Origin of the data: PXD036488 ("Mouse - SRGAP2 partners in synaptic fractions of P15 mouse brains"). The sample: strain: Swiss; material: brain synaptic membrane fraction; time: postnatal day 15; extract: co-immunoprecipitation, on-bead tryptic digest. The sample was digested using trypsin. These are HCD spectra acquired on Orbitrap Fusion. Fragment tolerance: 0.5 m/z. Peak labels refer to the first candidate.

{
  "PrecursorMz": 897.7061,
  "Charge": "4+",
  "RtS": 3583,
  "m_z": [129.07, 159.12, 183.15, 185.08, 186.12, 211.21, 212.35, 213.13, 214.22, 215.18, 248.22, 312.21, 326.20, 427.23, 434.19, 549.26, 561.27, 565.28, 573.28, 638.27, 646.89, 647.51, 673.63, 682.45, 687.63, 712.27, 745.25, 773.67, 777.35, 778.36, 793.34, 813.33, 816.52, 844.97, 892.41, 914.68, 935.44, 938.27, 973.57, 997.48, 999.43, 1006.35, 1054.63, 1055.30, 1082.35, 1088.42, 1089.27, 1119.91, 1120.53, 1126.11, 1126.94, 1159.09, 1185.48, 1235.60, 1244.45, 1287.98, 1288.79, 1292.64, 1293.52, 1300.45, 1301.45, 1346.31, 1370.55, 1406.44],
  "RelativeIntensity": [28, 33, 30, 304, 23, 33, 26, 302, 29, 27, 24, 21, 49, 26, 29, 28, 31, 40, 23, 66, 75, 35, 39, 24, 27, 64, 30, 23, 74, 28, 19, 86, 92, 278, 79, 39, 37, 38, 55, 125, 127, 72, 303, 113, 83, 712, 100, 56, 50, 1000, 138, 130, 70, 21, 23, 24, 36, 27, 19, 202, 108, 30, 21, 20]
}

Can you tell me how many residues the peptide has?
It contains 33 residues.

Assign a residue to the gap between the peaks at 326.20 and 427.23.
Difference 101.03, in line with threonine (T) (residue mass 101.05).

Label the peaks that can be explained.
y1-18 at 129.07, a2 at 185.08, b2 at 213.13, y2 at 248.22, b3 at 326.20, b4 at 427.23, y4 at 434.19, y5 at 565.28, y7 at 777.35, y7 iso1 at 778.36, y22^3 at 813.33, y18^2 at 1006.35, y29^3 at 1054.63, y30-18^3 at 1082.35, y30^3 at 1088.42, y31^3 at 1126.11, y32^3 at 1159.09, y12 at 1370.55, b26^2 at 1406.44

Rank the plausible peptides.
IVITGDADIDHDQALAQAIKEAKEQHPDMSVTK
Probability: 99%